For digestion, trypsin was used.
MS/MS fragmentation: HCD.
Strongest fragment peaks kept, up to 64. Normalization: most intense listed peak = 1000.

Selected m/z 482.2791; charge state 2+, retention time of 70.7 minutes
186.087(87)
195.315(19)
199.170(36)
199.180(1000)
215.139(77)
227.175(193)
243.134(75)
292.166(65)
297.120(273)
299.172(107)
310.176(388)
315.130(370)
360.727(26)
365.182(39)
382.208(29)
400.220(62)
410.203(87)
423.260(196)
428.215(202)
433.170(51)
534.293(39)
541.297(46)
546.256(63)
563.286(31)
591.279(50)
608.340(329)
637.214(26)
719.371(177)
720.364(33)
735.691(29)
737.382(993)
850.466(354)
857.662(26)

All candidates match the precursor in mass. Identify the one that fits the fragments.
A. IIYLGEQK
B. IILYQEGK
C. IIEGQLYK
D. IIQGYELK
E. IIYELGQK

Choice C, IIEGQLYK.

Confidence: confident
Assignments:
int(GQ): 186.09
a2: 199.18
int(IE-CO): 215.14
b2: 227.18
int(IE): 243.13
y2-H2O: 292.17
int(EGQ-H2O): 297.12
int(GQL): 299.17
y2: 310.18
int(EGQ): 315.13
y3: 423.26
int(IEGQ): 428.22
y4-NH3: 534.29
b5: 541.30
y5: 608.34
y6-H2O: 719.37
y6: 737.38
y7: 850.47